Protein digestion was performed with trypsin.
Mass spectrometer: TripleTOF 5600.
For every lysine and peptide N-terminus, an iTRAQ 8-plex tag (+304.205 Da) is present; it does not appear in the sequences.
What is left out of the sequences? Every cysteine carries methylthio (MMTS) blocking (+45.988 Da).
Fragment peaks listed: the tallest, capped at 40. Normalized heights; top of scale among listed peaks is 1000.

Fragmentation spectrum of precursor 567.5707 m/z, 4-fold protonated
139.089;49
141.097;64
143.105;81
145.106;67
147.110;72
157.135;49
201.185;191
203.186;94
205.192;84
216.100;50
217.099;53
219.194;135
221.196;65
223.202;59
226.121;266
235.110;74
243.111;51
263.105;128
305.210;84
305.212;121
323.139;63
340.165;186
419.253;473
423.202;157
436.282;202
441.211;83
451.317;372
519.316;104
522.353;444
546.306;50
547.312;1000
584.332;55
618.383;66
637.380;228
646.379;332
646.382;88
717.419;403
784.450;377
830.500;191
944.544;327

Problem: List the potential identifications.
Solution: NQVALNPQNTVFDAK
Estimated confidence: confident

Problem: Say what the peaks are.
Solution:
* 305.212 = whole tag
* 419.253 = b1
* 441.211 = int(PQNT)
* 451.317 = y1
* 519.316 = a2
* 522.353 = y2
* 547.312 = b2
* 618.383 = a3
* 637.380 = y3
* 646.382 = b3
* 717.419 = b4
* 784.450 = y4
* 830.500 = b5
* 944.544 = b6

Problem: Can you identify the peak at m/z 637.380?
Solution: m/z: 637.380 | Ion: y3 | Description: the last 3 residues (DAK), charge 1+

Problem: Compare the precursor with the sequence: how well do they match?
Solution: +0.3 ppm, based on a calculated m/z of 567.5706.